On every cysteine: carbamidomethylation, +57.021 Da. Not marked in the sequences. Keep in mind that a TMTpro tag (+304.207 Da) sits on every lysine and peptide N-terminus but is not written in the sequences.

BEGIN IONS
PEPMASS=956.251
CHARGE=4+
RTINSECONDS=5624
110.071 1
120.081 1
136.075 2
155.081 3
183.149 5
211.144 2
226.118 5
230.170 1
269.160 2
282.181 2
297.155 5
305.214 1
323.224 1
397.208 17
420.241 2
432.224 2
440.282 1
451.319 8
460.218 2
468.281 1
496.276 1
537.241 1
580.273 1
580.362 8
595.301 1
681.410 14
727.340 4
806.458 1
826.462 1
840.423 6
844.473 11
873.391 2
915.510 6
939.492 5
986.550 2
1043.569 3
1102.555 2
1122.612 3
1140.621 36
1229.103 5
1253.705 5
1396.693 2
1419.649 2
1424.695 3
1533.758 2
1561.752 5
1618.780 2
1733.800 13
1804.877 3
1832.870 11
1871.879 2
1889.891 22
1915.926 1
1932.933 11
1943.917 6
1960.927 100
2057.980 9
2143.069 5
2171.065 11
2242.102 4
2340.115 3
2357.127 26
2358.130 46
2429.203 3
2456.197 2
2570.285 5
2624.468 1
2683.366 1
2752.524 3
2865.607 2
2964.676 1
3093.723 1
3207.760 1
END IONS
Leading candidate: DCFIVYQGHHGDVGAPIADVILPGAAYTEK
Estimated confidence: very high, 99%
Formula: C161[13C]14H267N39[15N]4O50S
Monoisotopic mass: 3820.9744 Da
Order not fixed by the main ion series: Q7-H9
Fragment matches: 110.071 -> immonium H; 120.081 -> immonium F; 136.075 -> immonium Y; 155.081 -> int PG; 183.149 -> int PI-CO; 211.144 -> int PI; 226.118 -> int GAP; 282.181 -> int API; 297.155 -> int PGAA; 305.214 -> cleaved tag; 397.208 -> int PIAD; 420.241 -> b1+; 451.319 -> y1+; 460.218 -> int PGAAY; 496.276 -> int PIADV; 580.273 -> b2+; 580.362 -> y2+; 681.410 -> y3+; 727.340 -> b3+; 826.462 -> y13++; 840.423 -> b4+; 844.473 -> y4+; 915.510 -> y5+; 939.492 -> b5+; 986.550 -> y6+; 1043.569 -> y7+; 1102.555 -> b6+; 1122.612 -> y8-H2O+; 1140.621 -> y8+; 1253.705 -> y9+; 1396.693 -> a9+; 1424.695 -> b9+; 1533.758 -> a10+; 1561.752 -> b10+; 1618.780 -> b11+; 1733.800 -> b12+; 1804.877 -> a13+; 1832.870 -> b13+; 1871.879 -> b14-H2O+; 1889.891 -> b14+; 1932.933 -> a15+; 1943.917 -> b15-NH3+; 1960.927 -> b15+; 2057.980 -> b16+; 2143.069 -> a17+; 2171.065 -> b17+; 2242.102 -> b18+; 2340.115 -> b19-NH3+; 2357.127 -> b19+; 2358.130 -> b19+ M+1; 2456.197 -> b20+

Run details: The origin of the sample is Rattus norvegicus. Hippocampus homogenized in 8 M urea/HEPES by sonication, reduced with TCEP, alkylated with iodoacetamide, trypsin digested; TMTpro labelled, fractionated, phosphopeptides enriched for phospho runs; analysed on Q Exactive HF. Sample conditions: material: hippocampus; time: young adult (8 weeks old at start); tmt mix: ethanol gavage and water gavage rats; fraction: 8. Digestion of the proteins employed trypsin. Data were collected on Q Exactive HF.